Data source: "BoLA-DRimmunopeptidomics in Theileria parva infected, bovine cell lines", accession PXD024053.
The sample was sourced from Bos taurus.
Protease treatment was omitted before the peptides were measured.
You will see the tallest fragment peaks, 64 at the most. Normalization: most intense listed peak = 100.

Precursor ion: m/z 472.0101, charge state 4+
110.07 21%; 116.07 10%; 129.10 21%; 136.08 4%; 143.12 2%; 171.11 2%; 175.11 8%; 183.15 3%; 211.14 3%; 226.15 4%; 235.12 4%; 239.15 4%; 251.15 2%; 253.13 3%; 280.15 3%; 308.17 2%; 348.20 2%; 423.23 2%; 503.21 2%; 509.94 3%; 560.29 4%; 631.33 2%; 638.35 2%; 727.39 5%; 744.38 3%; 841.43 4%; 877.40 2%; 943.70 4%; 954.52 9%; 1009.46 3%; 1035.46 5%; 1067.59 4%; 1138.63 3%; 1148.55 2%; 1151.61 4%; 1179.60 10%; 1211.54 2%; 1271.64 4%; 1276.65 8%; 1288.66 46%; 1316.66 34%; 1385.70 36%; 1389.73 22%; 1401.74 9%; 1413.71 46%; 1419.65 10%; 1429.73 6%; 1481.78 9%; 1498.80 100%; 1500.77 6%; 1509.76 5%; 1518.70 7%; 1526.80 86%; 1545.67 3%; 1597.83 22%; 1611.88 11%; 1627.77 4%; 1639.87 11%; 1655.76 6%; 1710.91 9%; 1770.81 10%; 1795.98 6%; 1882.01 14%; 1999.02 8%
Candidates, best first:
- LPHLEHLNLAHNHLAVG: almost certain, 99%
PTMs: none
Chemical formula: C85H133N27O22
Monoisotopic mass: 1884.0118 Da
Precursor mass error: -0.3 ppm
Explained intensity: 43%
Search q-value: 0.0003
Source protein: Transforming growth factor beta activator LRRC32 (LRRC32, E1BAW2)
Residues: 97-113
Protein's organism: Bos taurus
Measured neutral mass: 1884.011 Da
Order not shown by the fragments: L1-P2, L4-H6, L7-N8, V16-G17
Fragment assignments:
- H immonium, 110.07
- y2, 175.11
- a2, 183.15
- b2, 211.14
- b3, 348.20
- b11^2, 638.35
- b6, 727.39
- b8, 954.52
- b9, 1067.59
- b10, 1138.63
- b12, 1389.73
- a13, 1498.80
- b13-NH3, 1509.76
- b13, 1526.80
- a14, 1611.88
- b14, 1639.87
- b15, 1710.91